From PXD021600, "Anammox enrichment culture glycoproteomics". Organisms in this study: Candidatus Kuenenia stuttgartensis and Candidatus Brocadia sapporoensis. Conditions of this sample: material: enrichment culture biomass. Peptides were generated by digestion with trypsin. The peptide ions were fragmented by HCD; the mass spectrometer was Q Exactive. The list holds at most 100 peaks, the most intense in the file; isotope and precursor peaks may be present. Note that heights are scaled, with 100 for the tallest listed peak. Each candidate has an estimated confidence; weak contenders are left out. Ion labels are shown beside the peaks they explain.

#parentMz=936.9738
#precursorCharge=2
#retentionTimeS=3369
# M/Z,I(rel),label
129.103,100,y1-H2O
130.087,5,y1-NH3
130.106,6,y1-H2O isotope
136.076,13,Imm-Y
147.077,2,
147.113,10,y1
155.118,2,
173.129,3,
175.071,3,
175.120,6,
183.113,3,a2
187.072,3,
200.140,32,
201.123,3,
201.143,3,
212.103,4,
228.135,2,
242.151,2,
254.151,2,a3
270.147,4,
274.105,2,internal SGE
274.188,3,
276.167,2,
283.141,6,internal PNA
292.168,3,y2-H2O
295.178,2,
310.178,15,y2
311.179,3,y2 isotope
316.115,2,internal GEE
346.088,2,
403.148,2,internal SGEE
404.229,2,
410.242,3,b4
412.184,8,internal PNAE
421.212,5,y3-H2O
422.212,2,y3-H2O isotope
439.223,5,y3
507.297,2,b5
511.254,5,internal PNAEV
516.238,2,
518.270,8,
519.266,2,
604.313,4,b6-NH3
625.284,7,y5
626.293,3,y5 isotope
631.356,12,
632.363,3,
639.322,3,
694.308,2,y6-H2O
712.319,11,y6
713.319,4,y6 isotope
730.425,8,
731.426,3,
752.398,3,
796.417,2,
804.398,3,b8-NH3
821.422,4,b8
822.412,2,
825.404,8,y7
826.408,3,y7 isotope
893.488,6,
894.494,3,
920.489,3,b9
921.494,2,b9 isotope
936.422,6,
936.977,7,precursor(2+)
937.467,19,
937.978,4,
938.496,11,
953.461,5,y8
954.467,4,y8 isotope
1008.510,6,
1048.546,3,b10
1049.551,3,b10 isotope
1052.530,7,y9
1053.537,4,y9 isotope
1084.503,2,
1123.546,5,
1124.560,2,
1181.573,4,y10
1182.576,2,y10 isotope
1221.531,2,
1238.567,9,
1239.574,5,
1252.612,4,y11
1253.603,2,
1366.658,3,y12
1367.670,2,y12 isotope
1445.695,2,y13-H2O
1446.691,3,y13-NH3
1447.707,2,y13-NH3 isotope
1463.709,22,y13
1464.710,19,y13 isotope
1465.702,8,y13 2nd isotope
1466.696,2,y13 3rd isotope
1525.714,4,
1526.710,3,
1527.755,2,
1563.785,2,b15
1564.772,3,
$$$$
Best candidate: [-17.0265]-QVAKPNAEVQLSGEEYK
Match probability: 99%
Error: +3.5 ppm; Share of listed intensity explained: 62%; Bond coverage: 12 of 16; Taxon: Kuenenia stuttgartiensis; Neutral mass: 1871.933 Da; Stretches of unproven order: Q1-K4, G13-E14